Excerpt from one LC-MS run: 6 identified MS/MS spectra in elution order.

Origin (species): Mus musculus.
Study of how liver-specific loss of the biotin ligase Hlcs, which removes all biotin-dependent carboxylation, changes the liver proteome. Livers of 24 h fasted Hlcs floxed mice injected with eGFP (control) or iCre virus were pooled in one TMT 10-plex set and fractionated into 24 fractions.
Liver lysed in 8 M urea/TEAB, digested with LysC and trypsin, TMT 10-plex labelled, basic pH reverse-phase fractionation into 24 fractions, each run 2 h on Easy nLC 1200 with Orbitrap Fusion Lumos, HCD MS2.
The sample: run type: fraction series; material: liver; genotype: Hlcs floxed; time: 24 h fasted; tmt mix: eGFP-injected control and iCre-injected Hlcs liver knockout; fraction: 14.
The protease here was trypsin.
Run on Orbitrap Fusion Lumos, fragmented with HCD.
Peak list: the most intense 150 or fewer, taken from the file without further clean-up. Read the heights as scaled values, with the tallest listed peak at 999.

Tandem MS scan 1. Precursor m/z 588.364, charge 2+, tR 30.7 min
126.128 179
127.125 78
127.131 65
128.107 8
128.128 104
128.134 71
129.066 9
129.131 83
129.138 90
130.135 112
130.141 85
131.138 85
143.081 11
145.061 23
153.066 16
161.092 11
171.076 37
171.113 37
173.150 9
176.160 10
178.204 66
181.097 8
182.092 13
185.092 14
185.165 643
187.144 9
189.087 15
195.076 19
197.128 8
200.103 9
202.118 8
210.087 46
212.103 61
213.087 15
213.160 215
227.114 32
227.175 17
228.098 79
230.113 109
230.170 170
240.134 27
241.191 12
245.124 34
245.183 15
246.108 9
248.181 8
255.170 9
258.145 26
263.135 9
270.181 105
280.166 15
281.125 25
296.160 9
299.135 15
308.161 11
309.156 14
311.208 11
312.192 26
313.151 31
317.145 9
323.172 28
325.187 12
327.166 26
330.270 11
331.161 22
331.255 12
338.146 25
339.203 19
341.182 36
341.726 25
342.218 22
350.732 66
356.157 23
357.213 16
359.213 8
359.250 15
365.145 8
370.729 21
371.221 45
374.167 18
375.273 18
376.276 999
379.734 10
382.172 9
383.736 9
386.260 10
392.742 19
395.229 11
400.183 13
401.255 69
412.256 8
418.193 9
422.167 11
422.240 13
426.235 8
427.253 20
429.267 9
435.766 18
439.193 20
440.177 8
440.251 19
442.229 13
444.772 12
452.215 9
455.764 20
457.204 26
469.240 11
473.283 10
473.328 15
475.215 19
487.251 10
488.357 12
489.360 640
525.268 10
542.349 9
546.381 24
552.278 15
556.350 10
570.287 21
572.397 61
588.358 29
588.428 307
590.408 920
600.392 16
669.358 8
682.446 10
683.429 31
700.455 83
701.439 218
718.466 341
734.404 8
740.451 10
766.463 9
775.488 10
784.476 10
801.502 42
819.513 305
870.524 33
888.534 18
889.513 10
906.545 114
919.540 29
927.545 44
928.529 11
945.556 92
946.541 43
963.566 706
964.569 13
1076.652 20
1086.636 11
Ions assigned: 376.276 = y1, 489.360 = y2, 590.408 = y3, 718.466 = y4, 819.513 = y5, 906.545 = y6, 963.566 = y7, 1076.652 = y8, 213.160 = b2, 270.181 = b3, 357.213 = b4, 359.250 = y1-NH3, 572.397 = y3-H2O, 700.455 = y4-H2O, 701.439 = y4-NH3, 350.732 = y4-H2O(2+), 801.502 = y5-H2O, 401.255 = y5-H2O(2+), 888.534 = y6-H2O, 889.513 = y6-NH3, 444.772 = y6-H2O(2+), 945.556 = y7-H2O, 946.541 = y7-NH3, 473.283 = y7-H2O(2+), 339.203 = b4-H2O, 440.251 = b5-H2O, 669.358 = b7-H2O, 185.165 = a2, 145.061 = GS internal, 161.092 = ST-CO internal, 171.076 = ST-H2O internal, 171.113 = IG internal, 189.087 = ST internal, 202.118 = TQ-CO internal, 212.103 = TQ-H2O internal, 228.098 = GST-H2O internal, 230.113 = TQ internal, 240.134 = IGS-H2O internal, 246.108 = GST internal, 258.145 = IGS internal, 299.135 = STQ-H2O internal, 313.151 = TQT-H2O internal, 317.145 = STQ internal, 331.161 = TQT internal, 374.167 = GSTQ internal, 418.193 = STQT internal, 230.170 = whole tag, 126.128 = reporter ion, 127.125 = reporter ion, 127.131 = reporter ion, 128.128 = reporter ion, 128.134 = reporter ion, 129.131 = reporter ion, 129.138 = reporter ion, 130.135 = reporter ion, 130.141 = reporter ion, 131.138 = reporter ion, 964.569 = y7 13C
Peptide call: VIGSTQTIK[TMT6plex] (almost certain, 99%)
Modified residues: a TMT 6/10/11-plex tag on K9
Molecular formula: C49[13C]4H95N12[15N]O16
Share of listed intensity explained: 80%
Bonds covered: 8 of 8
Protein: Carboxylic ester hydrolase (Ces2g, E9PV38)
Organism: Mus musculus

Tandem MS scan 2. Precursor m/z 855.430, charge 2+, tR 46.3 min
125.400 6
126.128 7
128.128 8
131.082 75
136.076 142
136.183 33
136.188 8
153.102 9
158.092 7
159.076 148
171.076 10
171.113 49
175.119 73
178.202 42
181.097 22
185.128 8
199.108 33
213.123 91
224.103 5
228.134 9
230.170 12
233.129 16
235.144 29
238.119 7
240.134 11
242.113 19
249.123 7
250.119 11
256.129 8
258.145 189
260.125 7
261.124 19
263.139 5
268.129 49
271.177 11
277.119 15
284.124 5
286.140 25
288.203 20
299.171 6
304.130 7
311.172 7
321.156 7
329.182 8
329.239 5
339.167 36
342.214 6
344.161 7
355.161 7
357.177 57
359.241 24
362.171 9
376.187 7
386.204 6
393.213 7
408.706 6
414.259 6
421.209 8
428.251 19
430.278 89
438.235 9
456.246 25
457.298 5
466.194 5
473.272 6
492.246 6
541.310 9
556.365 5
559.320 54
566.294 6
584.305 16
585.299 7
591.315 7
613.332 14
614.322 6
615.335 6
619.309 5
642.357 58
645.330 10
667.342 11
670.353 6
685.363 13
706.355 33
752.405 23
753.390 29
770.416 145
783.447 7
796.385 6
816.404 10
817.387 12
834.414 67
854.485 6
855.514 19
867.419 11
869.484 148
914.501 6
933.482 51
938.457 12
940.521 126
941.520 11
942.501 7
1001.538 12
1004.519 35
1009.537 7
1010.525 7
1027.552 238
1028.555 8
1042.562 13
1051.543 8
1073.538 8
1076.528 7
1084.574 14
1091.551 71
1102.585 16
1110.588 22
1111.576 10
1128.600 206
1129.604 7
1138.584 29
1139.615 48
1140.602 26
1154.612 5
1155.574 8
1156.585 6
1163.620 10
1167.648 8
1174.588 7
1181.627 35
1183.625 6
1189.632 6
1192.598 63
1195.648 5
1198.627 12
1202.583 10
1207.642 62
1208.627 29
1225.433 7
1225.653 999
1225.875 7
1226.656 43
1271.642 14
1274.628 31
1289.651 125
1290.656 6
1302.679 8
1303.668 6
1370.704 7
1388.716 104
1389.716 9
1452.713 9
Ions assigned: 175.119 = y1, 288.203 = y2, 359.241 = y3, 430.278 = y4, 559.320 = y5, 706.355 = y6, 834.414 = y7, 933.482 = y8, 1091.551 = y10, 1192.598 = y11, 1289.651 = y12, 645.330 = y12(2+), 1452.713 = y13, 159.076 = b2, 258.145 = b3, 421.209 = b4, 619.309 = b6, 158.092 = y1-NH3, 271.177 = y2-NH3, 342.214 = y3-NH3, 541.310 = y5-H2O, 642.357 = y6-CH4SO, 770.416 = y7-CH4SO, 816.404 = y7-H2O, 817.387 = y7-NH3, 869.484 = y8-CH4SO, 940.521 = y9-CH4SO, 1027.552 = y10-CH4SO, 1073.538 = y10-H2O, 1128.600 = y11-CH4SO, 1174.588 = y11-H2O, 1225.653 = y12-CH4SO, 1271.642 = y12-H2O, 613.332 = y12-CH4SO(2+), 1388.716 = y13-CH4SO, 240.134 = b3-H2O, 393.213 = a4, 591.315 = a6, 242.113 = TSA-H2O internal, 260.125 = TSA internal, 268.129 = PTS-H2O internal, 286.140 = PTS internal, 299.171 = AVQ internal, 344.161 = YPT-H2O internal, 357.177 = PTSA internal, 362.171 = YPT internal, 386.204 = SAVQ internal, 456.246 = PTSAV internal, 584.305 = PTSAVQ internal, 136.076 = immonium Y, 126.128 = reporter ion, 128.128 = reporter ion, 941.520 = y9-CH4SO 13C, 1028.555 = y10-CH4SO 13C, 1129.604 = y11-CH4SO 13C, 1226.656 = y12-CH4SO 13C, 1290.656 = y12 13C, 1389.716 = y13-CH4SO 13C
Peptide call: SAVYPTSAVQM[Oxidation]EAALR (almost certain, 99%)
Modified residues: oxidation on M11
Molecular formula: C73H120N20O25S
Share of listed intensity explained: 72%
Bonds covered: 13 of 15
Protein: Mitochondrial peptide methionine sulfoxide reductase (Msra, Q9D6Y7)
Organism: Mus musculus

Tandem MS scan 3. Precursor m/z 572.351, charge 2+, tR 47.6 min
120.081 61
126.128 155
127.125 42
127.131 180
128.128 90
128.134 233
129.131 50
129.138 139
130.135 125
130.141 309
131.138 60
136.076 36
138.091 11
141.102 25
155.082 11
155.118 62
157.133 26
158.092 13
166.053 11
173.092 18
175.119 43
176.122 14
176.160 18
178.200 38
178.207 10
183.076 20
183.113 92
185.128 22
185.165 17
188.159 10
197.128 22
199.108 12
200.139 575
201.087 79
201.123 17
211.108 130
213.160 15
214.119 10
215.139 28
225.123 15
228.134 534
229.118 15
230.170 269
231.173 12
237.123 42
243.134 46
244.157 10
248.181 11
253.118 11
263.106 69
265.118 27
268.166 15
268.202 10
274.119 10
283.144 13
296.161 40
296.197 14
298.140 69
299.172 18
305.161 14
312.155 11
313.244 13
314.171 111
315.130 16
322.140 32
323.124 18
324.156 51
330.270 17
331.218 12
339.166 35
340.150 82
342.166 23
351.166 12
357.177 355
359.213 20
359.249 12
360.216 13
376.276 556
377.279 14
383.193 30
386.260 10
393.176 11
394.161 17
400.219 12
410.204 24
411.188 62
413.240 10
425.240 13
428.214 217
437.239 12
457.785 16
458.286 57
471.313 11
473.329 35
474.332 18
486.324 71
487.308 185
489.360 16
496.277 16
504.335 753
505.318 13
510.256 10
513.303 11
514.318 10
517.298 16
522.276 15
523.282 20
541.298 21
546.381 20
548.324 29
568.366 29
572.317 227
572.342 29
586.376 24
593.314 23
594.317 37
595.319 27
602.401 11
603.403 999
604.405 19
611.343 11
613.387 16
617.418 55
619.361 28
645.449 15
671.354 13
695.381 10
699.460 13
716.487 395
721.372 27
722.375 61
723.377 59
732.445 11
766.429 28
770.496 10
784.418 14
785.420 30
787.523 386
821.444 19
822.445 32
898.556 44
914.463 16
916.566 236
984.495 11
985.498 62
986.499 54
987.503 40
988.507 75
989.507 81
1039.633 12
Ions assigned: 376.276 = y1, 504.335 = y2, 603.403 = y3, 716.487 = y4, 787.523 = y5, 916.566 = y6, 228.134 = b2, 357.177 = b3, 428.214 = b4, 541.298 = b5, 359.249 = y1-NH3, 486.324 = y2-H2O, 487.308 = y2-NH3, 586.376 = y3-NH3, 699.460 = y4-NH3, 770.496 = y5-NH3, 898.556 = y6-H2O, 211.108 = b2-NH3, 339.166 = b3-H2O, 340.150 = b3-NH3, 410.204 = b4-H2O, 411.188 = b4-NH3, 200.139 = a2, 400.219 = a4, 513.303 = a5, 157.133 = AI-CO internal, 173.092 = EA-CO internal, 183.076 = EA-H2O internal, 185.128 = AI internal, 185.165 = IV-CO internal, 201.087 = EA internal, 213.160 = IV internal, 215.139 = LE-CO internal, 225.123 = LE-H2O internal, 243.134 = LE internal, 296.161 = LEA-H2O internal, 314.171 = LEA internal, 413.240 = EAIV internal, 230.170 = whole tag, 126.128 = reporter ion, 127.125 = reporter ion, 127.131 = reporter ion, 128.128 = reporter ion, 128.134 = reporter ion, 129.131 = reporter ion, 129.138 = reporter ion, 130.135 = reporter ion, 130.141 = reporter ion, 131.138 = reporter ion, 231.173 = whole tag 13C, 377.279 = y1 13C, 604.405 = y3 13C
Peptide call: NLEAIVQK[TMT6plex] (almost certain, 99%)
Modified residues: a TMT 6/10/11-plex tag on K8
Molecular formula: C48[13C]4H91N12[15N]O15
Share of listed intensity explained: 75%
Bonds covered: 6 of 7
Protein: NADP-dependent malic enzyme (Me1, P06801)
Organism: Mus musculus

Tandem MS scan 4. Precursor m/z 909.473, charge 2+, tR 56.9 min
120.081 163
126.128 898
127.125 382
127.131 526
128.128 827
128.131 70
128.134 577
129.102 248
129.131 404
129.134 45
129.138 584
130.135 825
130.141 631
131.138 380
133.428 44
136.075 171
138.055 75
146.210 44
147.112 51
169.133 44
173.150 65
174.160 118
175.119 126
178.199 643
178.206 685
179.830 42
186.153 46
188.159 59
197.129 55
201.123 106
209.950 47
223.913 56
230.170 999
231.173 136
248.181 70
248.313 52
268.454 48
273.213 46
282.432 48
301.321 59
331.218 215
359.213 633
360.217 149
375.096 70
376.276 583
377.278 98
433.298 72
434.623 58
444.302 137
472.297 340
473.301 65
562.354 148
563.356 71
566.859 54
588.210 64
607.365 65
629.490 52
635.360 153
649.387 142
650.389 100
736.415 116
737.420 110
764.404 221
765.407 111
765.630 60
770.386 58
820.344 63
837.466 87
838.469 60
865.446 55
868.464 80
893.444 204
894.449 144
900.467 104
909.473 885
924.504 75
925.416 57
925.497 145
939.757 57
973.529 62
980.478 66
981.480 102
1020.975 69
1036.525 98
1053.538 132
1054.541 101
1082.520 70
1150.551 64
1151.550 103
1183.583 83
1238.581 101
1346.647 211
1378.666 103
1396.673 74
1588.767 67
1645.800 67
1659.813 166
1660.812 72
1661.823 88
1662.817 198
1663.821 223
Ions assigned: 376.276 = y1, 562.354 = y2, 649.387 = y3, 736.415 = y4, 837.466 = y5, 924.504 = y6, 1053.538 = y7, 359.213 = b1, 472.297 = b2, 635.360 = b3, 764.404 = b4, 893.444 = b5, 980.478 = b6, 1150.551 = b8-H2O, 331.218 = a1, 444.302 = a2, 607.365 = a3, 865.446 = a5, 900.467 = precursor-NH3(2+), 136.075 = immonium Y, 230.170 = whole tag, 126.128 = reporter ion, 127.125 = reporter ion, 127.131 = reporter ion, 128.128 = reporter ion, 128.131 = reporter ion, 128.134 = reporter ion, 129.131 = reporter ion, 129.134 = reporter ion, 129.138 = reporter ion, 130.135 = reporter ion, 130.141 = reporter ion, 131.138 = reporter ion, 231.173 = whole tag 13C, 360.217 = b1 13C, 377.278 = y1 13C, 473.301 = b2 13C, 563.356 = y2 13C, 650.389 = y3 13C, 737.420 = y4 13C, 765.407 = b4 13C, 838.469 = y5 13C, 894.449 = b5 13C, 981.480 = b6 13C, 1054.541 = y7 13C, 1151.550 = b8-H2O 13C
Peptide call: [TMT6plex]-EIYEESTSSWK[TMT6plex] selected as M+1 (almost certain, 99%)
Modified residues: a TMT 6/10/11-plex tag on the N-terminus and a TMT 6/10/11-plex tag on K11
Molecular formula: C76[13C]8H127N15[15N]2O27
Share of listed intensity explained: 65%
Bonds covered: 10 of 10
Protein: Molybdopterin synthase catalytic subunit (Mocs2, Q9Z223)
Organism: Mus musculus

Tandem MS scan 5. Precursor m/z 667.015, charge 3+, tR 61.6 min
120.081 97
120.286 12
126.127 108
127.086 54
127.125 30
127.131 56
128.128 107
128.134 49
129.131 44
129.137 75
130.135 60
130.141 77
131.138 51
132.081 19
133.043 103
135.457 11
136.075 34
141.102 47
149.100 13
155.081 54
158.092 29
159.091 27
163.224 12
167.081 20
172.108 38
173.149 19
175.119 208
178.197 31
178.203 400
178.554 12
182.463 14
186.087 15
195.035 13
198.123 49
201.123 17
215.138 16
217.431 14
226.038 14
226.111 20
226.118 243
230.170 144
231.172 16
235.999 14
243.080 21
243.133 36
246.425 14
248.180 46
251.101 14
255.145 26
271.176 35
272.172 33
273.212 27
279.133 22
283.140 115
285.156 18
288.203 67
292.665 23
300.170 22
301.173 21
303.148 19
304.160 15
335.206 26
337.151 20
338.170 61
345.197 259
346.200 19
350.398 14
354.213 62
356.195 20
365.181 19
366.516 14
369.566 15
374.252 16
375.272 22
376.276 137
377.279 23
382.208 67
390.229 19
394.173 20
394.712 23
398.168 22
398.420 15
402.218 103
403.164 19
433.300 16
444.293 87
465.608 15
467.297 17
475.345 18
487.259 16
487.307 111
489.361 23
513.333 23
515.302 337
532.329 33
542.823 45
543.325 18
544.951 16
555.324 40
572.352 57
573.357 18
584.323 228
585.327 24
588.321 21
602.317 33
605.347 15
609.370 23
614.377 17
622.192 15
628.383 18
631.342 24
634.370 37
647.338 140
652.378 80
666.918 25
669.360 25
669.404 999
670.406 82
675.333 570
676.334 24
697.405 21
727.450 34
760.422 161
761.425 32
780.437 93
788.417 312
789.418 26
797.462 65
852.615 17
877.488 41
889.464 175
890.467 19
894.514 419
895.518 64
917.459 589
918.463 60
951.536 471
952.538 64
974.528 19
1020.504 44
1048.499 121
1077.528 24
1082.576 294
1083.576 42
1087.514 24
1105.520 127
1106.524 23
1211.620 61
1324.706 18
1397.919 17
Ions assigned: 175.119 = y1, 288.203 = y2, 444.293 = y4, 572.352 = y5, 669.404 = y6, 335.206 = y6(2+), 797.462 = y7, 894.514 = y8, 951.536 = y9, 1082.576 = y10, 1211.620 = y11, 1324.706 = y12, 345.197 = b1, 402.218 = b2, 515.302 = b3, 675.333 = b4, 788.417 = b5, 917.459 = b6, 1048.499 = b7, 1105.520 = b8, 158.092 = y1-NH3, 271.176 = y2-NH3, 555.324 = y5-NH3, 652.378 = y6-NH3, 780.437 = y7-NH3, 877.488 = y8-NH3, 1087.514 = b8-H2O, 487.307 = a3, 647.338 = a4, 760.422 = a5, 889.464 = a6, 1020.504 = a7, 1077.528 = a8, 127.086 = GP-CO internal, 155.081 = GP internal, 186.087 = QG internal, 198.123 = PQ-CO internal, 215.138 = LE-CO internal, 226.118 = PQ internal, 243.133 = LE internal, 283.140 = GPQ internal, 285.156 = QGV internal, 382.208 = PQGV internal, 403.164 = C[Carbamidomethyl]LE internal, 133.043 = immonium C(cam), 230.170 = whole tag, 126.127 = reporter ion, 127.125 = reporter ion, 127.131 = reporter ion, 128.128 = reporter ion, 128.134 = reporter ion, 129.131 = reporter ion, 129.137 = reporter ion, 130.135 = reporter ion, 130.141 = reporter ion, 131.138 = reporter ion, 231.172 = whole tag 13C, 346.200 = b1 13C, 573.357 = y5 13C, 670.406 = y6 13C, 676.334 = b4 13C, 761.425 = a5 13C, 789.418 = b5 13C, 890.467 = a6 13C, 895.518 = y8 13C, 918.463 = b6 13C, 952.538 = y9 13C, 1083.576 = y10 13C, 1106.524 = b8 13C
Peptide call: [TMT6plex]-N[Deamidated]GIC[Carbamidomethyl]LEMGPQPQGVLR (almost certain, 99%)
Modified residues: a TMT 6/10/11-plex tag on the N-terminus, deamidation on N1 and carbamidomethylation on C4
Molecular formula: C82[13C]4H144N23[15N]O26S2
Share of listed intensity explained: 76%
Bonds covered: 14 of 15
Protein: N-acyl-aromatic-L-amino acid amidohydrolase (carboxylate-forming) (Acy3, Q91XE4)
Organism: Mus musculus

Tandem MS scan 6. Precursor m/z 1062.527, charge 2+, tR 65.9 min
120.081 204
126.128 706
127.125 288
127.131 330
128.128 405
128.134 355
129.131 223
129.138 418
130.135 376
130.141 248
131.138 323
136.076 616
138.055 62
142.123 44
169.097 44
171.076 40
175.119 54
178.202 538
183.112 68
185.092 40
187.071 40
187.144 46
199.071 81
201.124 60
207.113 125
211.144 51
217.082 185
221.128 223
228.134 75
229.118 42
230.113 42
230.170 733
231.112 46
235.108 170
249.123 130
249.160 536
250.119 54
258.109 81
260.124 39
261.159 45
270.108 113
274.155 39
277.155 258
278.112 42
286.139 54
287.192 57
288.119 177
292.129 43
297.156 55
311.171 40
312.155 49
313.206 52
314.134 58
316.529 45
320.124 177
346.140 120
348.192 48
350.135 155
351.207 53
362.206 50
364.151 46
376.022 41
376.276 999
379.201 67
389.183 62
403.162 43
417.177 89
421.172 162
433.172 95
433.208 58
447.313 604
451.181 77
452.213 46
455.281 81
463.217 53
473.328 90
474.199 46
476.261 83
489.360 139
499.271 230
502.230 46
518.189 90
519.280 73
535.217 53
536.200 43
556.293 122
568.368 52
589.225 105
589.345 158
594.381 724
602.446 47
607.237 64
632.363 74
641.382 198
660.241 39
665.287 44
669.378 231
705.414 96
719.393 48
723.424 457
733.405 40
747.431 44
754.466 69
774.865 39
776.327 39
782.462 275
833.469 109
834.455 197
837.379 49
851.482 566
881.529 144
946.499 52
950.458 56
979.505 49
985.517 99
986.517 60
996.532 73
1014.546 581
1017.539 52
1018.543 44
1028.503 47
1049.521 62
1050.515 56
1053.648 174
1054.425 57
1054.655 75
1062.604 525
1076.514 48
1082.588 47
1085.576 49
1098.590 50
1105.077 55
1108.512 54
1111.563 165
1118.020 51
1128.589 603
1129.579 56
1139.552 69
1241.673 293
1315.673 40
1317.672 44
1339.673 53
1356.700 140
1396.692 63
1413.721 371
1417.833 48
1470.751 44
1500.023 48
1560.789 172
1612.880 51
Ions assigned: 376.276 = y1, 447.313 = y2, 594.381 = y3, 723.424 = y4, 851.482 = y5, 1014.546 = y6, 1128.589 = y7, 1241.673 = y8, 1356.700 = y9, 1413.721 = y10, 1560.789 = y11, 277.155 = b2, 348.192 = b3, 463.217 = b4, 705.414 = y4-H2O, 833.469 = y5-H2O, 834.455 = y5-NH3, 996.532 = y6-H2O, 1111.563 = y7-NH3, 1339.673 = y9-NH3, 1396.692 = y10-NH3, 249.160 = a2, 187.071 = AD internal, 199.071 = DT-H2O internal, 201.124 = DI-CO internal, 207.113 = YA-CO internal, 217.082 = DT internal, 221.128 = TF-CO internal, 228.134 = IN internal, 229.118 = DI internal, 230.113 = QE-CO internal, 231.112 = TF-H2O internal, 235.108 = YA internal, 249.123 = TF internal, 250.119 = NY-CO internal, 258.109 = QE internal, 270.108 = ADT-H2O internal, 278.112 = NY internal, 286.139 = GDI internal, 288.119 = ADT internal, 292.129 = YQ internal, 320.124 = FGD internal, 346.140 = DTF-H2O internal, 350.135 = YAD internal, 364.151 = DTF internal, 403.162 = YQE-H2O internal, 421.172 = YQE internal, 433.208 = FGDI internal, 451.181 = YADT internal, 535.217 = NYQE internal, 120.081 = immonium F, 136.076 = immonium Y, 230.170 = whole tag, 126.128 = reporter ion, 127.125 = reporter ion, 127.131 = reporter ion, 128.128 = reporter ion, 128.134 = reporter ion, 129.131 = reporter ion, 129.138 = reporter ion, 130.135 = reporter ion, 130.141 = reporter ion, 131.138 = reporter ion
Peptide call: IYADTFGDINYQEFAK[TMT6plex] (almost certain, 99%)
Modified residues: a TMT 6/10/11-plex tag on K16
Molecular formula: C96[13C]4H143N20[15N]O30
Share of listed intensity explained: 68%
Bonds covered: 14 of 15
Protein: 116 kDa U5 small nuclear ribonucleoprotein component (Eftud2, O08810)
Organism: Mus musculus